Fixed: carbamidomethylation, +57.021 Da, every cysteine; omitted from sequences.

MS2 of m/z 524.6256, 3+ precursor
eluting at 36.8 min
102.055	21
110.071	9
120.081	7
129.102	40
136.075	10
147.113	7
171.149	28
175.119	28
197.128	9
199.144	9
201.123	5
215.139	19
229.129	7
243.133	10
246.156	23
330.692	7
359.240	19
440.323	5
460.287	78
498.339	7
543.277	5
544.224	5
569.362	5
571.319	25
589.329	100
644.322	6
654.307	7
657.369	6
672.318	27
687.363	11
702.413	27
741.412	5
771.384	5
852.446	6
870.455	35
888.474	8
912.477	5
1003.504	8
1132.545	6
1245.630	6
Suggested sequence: REFRLEGEPVALR (confidence 95%)
Formula: C69H114N22O20; Precursor mass error: -1.9 ppm; Intensity explained: 43%; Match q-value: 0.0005; Source protein: Interleukin-1 receptor type 2 (IL1R2, P27930); Species: Homo sapiens
Matched peaks: imm(E) at 102.055, imm(F) at 120.081, y1 at 175.119, y3 at 359.240, b4-H2O at 571.319, b4 at 589.329, b5 at 702.413, y7 at 741.412, y8-H2O at 852.446, y8 at 870.455, b7 at 888.474

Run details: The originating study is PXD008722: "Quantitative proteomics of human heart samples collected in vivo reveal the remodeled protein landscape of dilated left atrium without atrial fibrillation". The sample was prepared from Homo sapiens. The sample: material: right atrium biopsy; clinical group: mitral valve regurgitation; fraction: 4. Proteins were proteolysed with trypsin. The measurements used Q Exactive as the mass spectrometer and HCD for fragmentation.